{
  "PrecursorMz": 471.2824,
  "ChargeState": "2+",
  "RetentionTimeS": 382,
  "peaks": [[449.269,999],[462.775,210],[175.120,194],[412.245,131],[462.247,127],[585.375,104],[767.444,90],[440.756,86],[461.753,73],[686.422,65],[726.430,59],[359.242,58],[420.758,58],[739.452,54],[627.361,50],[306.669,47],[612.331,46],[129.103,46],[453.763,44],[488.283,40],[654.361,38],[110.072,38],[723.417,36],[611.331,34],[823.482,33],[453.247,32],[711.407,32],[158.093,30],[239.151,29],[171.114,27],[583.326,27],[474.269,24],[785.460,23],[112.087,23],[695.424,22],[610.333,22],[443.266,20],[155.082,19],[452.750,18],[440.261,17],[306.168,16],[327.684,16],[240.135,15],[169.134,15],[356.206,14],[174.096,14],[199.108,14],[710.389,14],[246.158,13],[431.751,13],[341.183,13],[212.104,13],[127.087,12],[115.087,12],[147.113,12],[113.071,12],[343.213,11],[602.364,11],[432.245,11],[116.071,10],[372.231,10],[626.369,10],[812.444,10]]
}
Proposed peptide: TPVREAIR
Confidence in the match: 50%
Runners-up: TPVREALR (confidence 50%)
Peak identities, assuming the first: 112.087 -> immonium R-NH3; 158.093 -> y1-NH3; 171.114 -> a2; 175.120 -> y1; 199.108 -> b2; 327.684 -> b6++; 359.242 -> y3; 372.231 -> y6++; 412.245 -> y7-NH3++; 420.758 -> y7++; 488.283 -> y4; 583.326 -> b5; 626.369 -> a6; 627.361 -> y5-NH3; 654.361 -> b6; 726.430 -> y6-NH3; 739.452 -> a7; 767.444 -> b7; 823.482 -> y7-NH3

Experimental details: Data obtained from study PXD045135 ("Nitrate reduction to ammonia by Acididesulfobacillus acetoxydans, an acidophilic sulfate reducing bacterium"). Species: Acididesulfobacillus acetoxydans. Experimental condition: strain: DSM 29876; material: cells; medium: anoxic basal medium with glycerol and yeast extract; time: mid-exponential phase; treatment: nitrate as electron acceptor (20 mM nitrate). Proteolytic enzyme: trypsin. How were the spectra acquired? On Orbitrap Exploris 480, using HCD.